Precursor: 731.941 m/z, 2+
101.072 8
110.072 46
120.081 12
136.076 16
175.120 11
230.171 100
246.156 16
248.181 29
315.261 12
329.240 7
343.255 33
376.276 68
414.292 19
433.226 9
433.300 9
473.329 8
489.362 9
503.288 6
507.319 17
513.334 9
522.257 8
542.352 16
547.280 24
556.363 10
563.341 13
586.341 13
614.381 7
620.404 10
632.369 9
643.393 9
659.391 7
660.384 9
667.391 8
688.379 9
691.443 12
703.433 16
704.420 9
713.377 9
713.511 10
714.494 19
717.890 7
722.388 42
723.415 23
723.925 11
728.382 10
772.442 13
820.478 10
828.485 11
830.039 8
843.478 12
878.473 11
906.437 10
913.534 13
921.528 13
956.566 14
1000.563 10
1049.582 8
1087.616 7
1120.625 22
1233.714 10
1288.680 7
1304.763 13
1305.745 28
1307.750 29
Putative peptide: [+229.1629]-LAQTEALMK[+229.1629] (confidence 99%)
PTMs: a TMT 6/10/11-plex tag on the N-terminus and a TMT 6/10/11-plex tag on K9; Calculated monoisotopic mass: 1461.8631 Da; Share of listed intensity explained: 40%; Protein match: Glucose-6-phosphate isomerase (Gpi, Q6P6V0); Protein positions: 430-438; Neutral mass: 1461.867 Da; Termini: one end was not made by the enzyme; Order not fixed by the main ion series: none
Peaks accounted for:
ion	m/z
imm Q	101.072
cleaved tag	230.171
a1	315.261
b1	343.255
y1	376.276
b2	414.292
y2	507.319
b3	542.352
y3	620.404
b4	643.393
y4	691.443
b5	772.442
y5	820.478
b6	843.478
y6	921.528
b7	956.566
y7	1049.582
b8	1087.616
y8	1120.625

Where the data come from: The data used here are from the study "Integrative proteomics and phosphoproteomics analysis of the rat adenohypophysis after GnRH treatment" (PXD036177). The sample was prepared from Rattus norvegicus. Sample details: material: adenohypophysis; multiplexed conditions: negative control and GnRH (gonadorelin) treated. Enzyme used for proteolysis: trypsin. The mass spectrometer used was Q Exactive HF, with HCD as the fragmentation method.